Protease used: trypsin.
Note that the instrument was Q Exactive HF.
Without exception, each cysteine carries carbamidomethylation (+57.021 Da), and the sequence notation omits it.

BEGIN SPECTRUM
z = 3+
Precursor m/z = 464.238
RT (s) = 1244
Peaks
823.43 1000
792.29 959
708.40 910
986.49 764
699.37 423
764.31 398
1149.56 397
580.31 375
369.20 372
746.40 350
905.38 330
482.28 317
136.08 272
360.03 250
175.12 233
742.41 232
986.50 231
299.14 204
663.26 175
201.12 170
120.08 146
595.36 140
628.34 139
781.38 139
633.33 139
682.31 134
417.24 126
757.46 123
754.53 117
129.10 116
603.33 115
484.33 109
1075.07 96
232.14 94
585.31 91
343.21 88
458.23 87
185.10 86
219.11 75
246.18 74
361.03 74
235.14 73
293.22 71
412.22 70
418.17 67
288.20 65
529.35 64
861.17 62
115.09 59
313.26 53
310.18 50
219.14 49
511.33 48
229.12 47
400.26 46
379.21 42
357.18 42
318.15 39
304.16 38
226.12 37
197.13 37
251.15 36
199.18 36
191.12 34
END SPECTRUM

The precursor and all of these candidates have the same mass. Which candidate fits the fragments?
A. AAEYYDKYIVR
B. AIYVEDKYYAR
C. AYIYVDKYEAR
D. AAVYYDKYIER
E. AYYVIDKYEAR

(D)

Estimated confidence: 0.99
Ion assignments:
115.09,a2
136.08,immonium Y
175.12,y1
304.16,y2
412.22,y6++
417.24,y3
458.23,parent-H2O+++
580.31,y4
708.40,y5
823.43,y6
986.49,y7
1149.56,y8